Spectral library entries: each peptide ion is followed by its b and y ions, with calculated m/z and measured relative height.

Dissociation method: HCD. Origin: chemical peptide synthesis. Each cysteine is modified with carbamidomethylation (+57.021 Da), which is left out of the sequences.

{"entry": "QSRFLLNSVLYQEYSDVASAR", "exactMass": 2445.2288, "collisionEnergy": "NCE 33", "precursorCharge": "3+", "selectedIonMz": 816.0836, "peaks": {"868.4159": [10000, "y8"], "997.4585": [8999, "y9"], "503.2936": [6802, "y5"], "705.3526": [6499, "y7"], "1045.5789": [6401, "b9"], "1125.5171": [5898, "y10"], "1158.6630": [5498, "b10"], "1288.5804": [5200, "y11"], "946.5105": [4600, "b8"], "473.7589": [3101, "b8++"], "404.2252": [2700, "y4"], "745.4355": [2600, "b6"], "175.1190": [2400, "y1"], "618.3206": [2300, "y6"], "1401.6644": [2100, "y12"], "333.1881": [1899, "y3"], "859.4785": [1700, "b7"], "632.3515": [1500, "b5"], "1321.7263": [1400, "b11"], "430.2429": [1200, "b7++"], "246.1561": [800, "y2"], "523.2931": [700, "b9++"], "372.1990": [500, "b3"], "519.2674": [400, "b4"], "579.8351": [400, "b10++"], "851.4076": [400, "y15++"], "1449.7849": [300, "b12"], "1578.8275": [300, "b13"], "316.6794": [200, "b5++"], "373.2214": [200, "b6++"], "563.2622": [200, "y10++"], "789.9174": [200, "b13++"]}}

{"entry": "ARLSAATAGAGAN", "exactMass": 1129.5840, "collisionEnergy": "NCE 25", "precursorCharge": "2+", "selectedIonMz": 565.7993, "peaks": {"464.2540": [10000, "b11++"], "435.7432": [4299, "b10++"], "400.2247": [3999, "b9++"], "870.4792": [3899, "b10"], "742.4206": [3799, "b8"], "133.0608": [3000, "y1"], "799.4421": [3000, "b9"], "499.7725": [2900, "b12++"], "927.5007": [2700, "b11"], "671.3835": [2100, "b7"], "570.3358": [2000, "b6"], "261.1194": [1700, "y3"], "998.5378": [1600, "b12"], "389.1779": [1300, "y5"], "204.0979": [1200, "y2"], "460.2150": [900, "y6"], "499.2987": [700, "b5"], "332.1565": [600, "y4"], "561.2627": [500, "y7"], "371.7140": [400, "b8++"], "428.2616": [400, "b4"], "228.1455": [200, "b2"], "341.2296": [200, "b3"], "632.2998": [100, "y8"]}}

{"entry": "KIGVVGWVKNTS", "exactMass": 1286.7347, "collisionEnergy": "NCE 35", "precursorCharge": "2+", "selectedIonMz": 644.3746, "peaks": {"449.2354": [10000, "y4"], "839.5138": [5263, "b8"], "207.0975": [3686, "y2"], "740.4454": [3686, "b7"], "242.1863": [3159, "b2"], "398.2762": [3159, "b4"], "497.3446": [3159, "b5"], "548.3038": [3159, "y5"], "1046.5629": [3159, "y10"], "541.3295": [2106, "b10++"], "791.4046": [2106, "y7"], "967.6088": [2106, "b9"], "106.0499": [1579, "y1"], "321.1405": [1579, "y3"], "554.3661": [1579, "b6"], "591.8533": [1579, "b11++"], "890.4730": [1579, "y8"], "299.2078": [1053, "b3"], "1159.6470": [1053, "y11"], "734.3832": [527, "y6"]}}

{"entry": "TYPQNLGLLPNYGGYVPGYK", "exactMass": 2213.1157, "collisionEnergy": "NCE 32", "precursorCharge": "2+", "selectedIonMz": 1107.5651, "peaks": {"464.2504": [10000, "y4"], "1214.5841": [9199, "y11"], "1497.7737": [2700, "y14"], "1327.6681": [2600, "y12"], "563.3188": [1200, "y5"], "840.4250": [1100, "y8"], "975.5096": [800, "y18++"], "1440.7522": [700, "y13"], "1003.4883": [600, "y9"], "1610.8577": [600, "y15"], "1724.9006": [500, "y16"], "265.1183": [400, "b2"], "310.1761": [400, "y2"], "367.1976": [400, "y3"], "717.3566": [400, "b6"], "783.4036": [400, "y7"], "1117.5312": [400, "y10"], "147.1128": [300, "y1"], "887.4622": [300, "b8"], "604.2725": [200, "b5"], "607.7957": [200, "y11++"], "726.3821": [200, "y6"], "1000.5462": [200, "b9"], "1950.0120": [200, "y18"]}}

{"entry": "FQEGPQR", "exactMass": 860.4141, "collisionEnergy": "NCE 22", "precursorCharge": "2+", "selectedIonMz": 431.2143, "peaks": {"586.2944": [10000, "y5"], "276.1343": [4700, "b2"], "457.2518": [3000, "y4"], "357.6801": [1000, "y6++"], "405.1768": [1000, "b3"], "714.3529": [800, "y6"], "400.2303": [500, "y3"], "175.1190": [400, "y1"], "462.1983": [100, "b4"]}}